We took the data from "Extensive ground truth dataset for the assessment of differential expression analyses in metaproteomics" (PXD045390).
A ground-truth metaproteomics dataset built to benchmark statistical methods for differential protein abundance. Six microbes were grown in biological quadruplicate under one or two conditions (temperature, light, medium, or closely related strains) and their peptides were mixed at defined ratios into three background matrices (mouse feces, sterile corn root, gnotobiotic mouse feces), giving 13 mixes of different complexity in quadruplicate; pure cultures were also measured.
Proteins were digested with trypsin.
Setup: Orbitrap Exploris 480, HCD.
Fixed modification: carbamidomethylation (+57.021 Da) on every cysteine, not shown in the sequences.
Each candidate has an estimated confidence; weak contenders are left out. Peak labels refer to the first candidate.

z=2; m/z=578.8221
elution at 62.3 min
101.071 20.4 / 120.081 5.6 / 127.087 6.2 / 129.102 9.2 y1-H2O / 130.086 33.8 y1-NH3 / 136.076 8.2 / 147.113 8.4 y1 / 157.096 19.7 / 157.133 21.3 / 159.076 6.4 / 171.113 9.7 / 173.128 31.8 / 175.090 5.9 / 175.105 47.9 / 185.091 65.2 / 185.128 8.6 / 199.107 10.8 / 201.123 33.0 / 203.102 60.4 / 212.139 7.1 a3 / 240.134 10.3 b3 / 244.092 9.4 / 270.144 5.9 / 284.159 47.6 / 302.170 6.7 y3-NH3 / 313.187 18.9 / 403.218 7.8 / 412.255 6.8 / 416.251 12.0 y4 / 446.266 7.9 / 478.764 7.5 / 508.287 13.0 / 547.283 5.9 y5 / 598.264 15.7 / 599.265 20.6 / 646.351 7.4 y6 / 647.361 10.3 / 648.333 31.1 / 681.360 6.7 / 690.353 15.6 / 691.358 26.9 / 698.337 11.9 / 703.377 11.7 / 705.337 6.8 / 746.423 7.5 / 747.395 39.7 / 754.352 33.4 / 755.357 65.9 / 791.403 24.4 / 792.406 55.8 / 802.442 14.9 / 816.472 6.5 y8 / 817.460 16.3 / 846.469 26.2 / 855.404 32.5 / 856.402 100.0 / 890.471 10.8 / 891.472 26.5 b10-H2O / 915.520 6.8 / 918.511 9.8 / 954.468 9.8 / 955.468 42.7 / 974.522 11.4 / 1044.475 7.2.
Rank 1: AAPTAVVMPATK
Estimated confidence: 90%
Mods: none; Chemical formula: C51H89N13O15S; Theoretical neutral mass: 1155.6322 Da; Mass error: -2.2 ppm; Matched intensity: 10%; Bonds covered: 6 of 11; Observed mass: 1155.630 Da; Order taken from the database: A1-P3, A5-V6, P9-T11